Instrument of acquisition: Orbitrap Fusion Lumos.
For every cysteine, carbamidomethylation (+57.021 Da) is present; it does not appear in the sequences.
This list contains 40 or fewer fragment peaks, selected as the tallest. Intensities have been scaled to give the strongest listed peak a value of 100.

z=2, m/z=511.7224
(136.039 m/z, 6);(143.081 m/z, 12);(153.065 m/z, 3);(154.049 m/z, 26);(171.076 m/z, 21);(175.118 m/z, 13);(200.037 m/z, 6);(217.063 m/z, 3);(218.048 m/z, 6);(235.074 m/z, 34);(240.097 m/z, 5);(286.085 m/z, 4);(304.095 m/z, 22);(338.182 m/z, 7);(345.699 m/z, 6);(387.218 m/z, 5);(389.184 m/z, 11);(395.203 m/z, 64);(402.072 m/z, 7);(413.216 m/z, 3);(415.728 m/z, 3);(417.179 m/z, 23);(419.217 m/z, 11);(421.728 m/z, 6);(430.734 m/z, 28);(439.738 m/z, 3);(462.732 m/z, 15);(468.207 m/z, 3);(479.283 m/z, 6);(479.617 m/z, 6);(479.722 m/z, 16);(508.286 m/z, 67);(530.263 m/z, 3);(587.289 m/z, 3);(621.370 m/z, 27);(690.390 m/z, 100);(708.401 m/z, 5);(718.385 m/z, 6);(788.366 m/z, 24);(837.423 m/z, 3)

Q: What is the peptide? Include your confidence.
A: SM[+15.9949]S[+79.9663]LLGYR [99%]

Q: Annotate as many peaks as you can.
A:
690.390,y6-H3PO4
508.286,y4
395.203,y3
235.074,b2
621.370,y5
788.366,y6
417.179,b4-H3PO4
304.095,b3-H3PO4
171.076,b2-CH4SO
479.722,parent-CH4SO++
462.732,parent-H3PO4++
175.118,y1
419.217,y7-H3PO4++
402.072,b3
338.182,y2
345.699,y6-H3PO4++
530.263,b5-H3PO4
217.063,b2-H2O
468.207,y7++
587.289,b6-H3PO4
837.423,y7-H3PO4

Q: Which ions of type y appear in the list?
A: y1, y2, y3, y4, y5, y6 and y7.

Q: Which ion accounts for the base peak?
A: m/z: 690.390 | Ion: y6-H3PO4 | Description: the last 6 residues (SLLGYR), charge 1+ after loss of phosphoric acid

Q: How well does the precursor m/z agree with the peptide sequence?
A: From the calculated m/z, 511.7225, an error of -0.1 ppm follows.